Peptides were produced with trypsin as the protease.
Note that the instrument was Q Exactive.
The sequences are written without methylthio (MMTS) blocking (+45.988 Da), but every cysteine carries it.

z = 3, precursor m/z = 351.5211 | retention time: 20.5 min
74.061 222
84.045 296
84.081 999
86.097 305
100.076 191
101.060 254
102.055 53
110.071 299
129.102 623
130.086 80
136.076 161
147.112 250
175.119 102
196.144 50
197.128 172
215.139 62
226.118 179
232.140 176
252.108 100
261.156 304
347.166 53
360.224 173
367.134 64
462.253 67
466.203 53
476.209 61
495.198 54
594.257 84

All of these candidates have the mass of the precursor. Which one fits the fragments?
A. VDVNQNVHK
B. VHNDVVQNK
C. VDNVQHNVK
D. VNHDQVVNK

Choose D, VNHDQVVNK. b and y ions that find a matching peak: 2 for A, 4 for B, 4 for C and 7 for D.

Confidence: 99%
Peak annotations:
m/z 74.061: y1++
m/z 84.045: imm Q-NH3
m/z 84.081: imm K-NH3
m/z 110.071: imm H
m/z 129.102: y1-H2O
m/z 130.086: y1-NH3
m/z 147.112: y1
m/z 261.156: y2
m/z 347.166: b6++
m/z 360.224: y3
m/z 367.134: NHD internal
m/z 466.203: b4
m/z 594.257: b5